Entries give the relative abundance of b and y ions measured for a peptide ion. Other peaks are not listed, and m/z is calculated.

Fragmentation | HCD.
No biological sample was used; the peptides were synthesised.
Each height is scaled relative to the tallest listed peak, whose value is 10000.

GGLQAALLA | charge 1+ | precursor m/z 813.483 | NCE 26
228.1343 ... 500 b3 | 356.1928 ... 1200 b4 | 427.2299 ... 1600 b5
498.2671 ... 6299 b6 | 611.3511 ... 10000 b7 | 724.4352 ... 5898 b8

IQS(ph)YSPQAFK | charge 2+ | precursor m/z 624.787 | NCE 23
147.1128 ... 1400 y1 | 242.1499 ... 6602 b2 | 294.1812 ... 1200 y2
365.2183 ... 1200 y3 | 409.1483 ... 1100 b3 | 568.2446 ... 5898 y9^2
590.3297 ... 3999 y5 | 659.2437 ... 1000 b5 | 677.3617 ... 3301 y6
840.4250 ... 2200 y7 | 884.3550 ... 400 b7 | 1007.4234 ... 10000 y8
1102.4604 ... 700 b9 | 1135.4819 ... 300 y9

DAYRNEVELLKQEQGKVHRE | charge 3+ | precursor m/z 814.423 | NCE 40
148.0604 ... 500 y1 | 187.0713 ... 800 b2 | 304.1616 ... 1300 y2
350.1347 ... 300 b3 | 375.1643 ... 700 b6^2 | 441.2205 ... 2400 y3
489.2198 ... 600 b8^2 | 506.2358 ... 800 b4 | 540.2889 ... 1801 y4
620.2787 ... 500 b5 | 668.3839 ... 900 y5 | 725.4053 ... 3201 y6
730.3806 ... 700 b12^2 | 749.3213 ... 4500 b6 | 848.3897 ... 2900 b7
853.4639 ... 3701 y7 | 977.4323 ... 10000 b8 | 982.5065 ... 3799 y8
1090.5164 ... 3601 b9 | 1110.5651 ... 3401 y9 | 1203.6005 ... 1300 b10
1238.6600 ... 900 y10 | 1331.6954 ... 700 b11

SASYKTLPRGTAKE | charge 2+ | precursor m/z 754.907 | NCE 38
148.0604 ... 400 y1 | 159.0764 ... 3601 b2 | 246.1084 ... 3601 b3
276.1554 ... 700 y2 | 347.1925 ... 200 y3 | 409.1718 ... 200 b4
448.2402 ... 200 y4 | 502.7798 ... 500 b9^2 | 505.2617 ... 300 y5
537.2667 ... 300 b5 | 550.8248 ... 1000 y10^2 | 617.3329 ... 200 b12^2
632.3564 ... 400 y11^2 | 638.3144 ... 900 b6 | 661.3628 ... 300 y6
675.8724 ... 700 y12^2 | 711.3910 ... 200 y13^2 | 751.3985 ... 300 b7
758.4155 ... 5098 y7 | 871.4996 ... 3201 y8 | 972.5472 ... 10000 y9
1100.6422 ... 4199 y10 | 1233.6586 ... 200 b12 | 1263.7056 ... 800 y11
1350.7375 ... 700 y12

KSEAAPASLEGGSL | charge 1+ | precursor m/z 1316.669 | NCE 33
216.1343 ... 300 b2 | 333.1768 ... 500 y4 | 345.1768 ... 600 b3
416.2140 ... 1000 b4 | 462.2195 ... 1200 y5 | 487.2511 ... 5601 b5
575.3035 ... 800 y6 | 584.3038 ... 1100 b6 | 655.3409 ... 2800 b7
662.3356 ... 1000 y7 | 742.3730 ... 2000 b8 | 830.4254 ... 10000 y9
855.4570 ... 1700 b9 | 901.4625 ... 1200 y10 | 984.4996 ... 1400 b10
1098.5426 ... 400 b12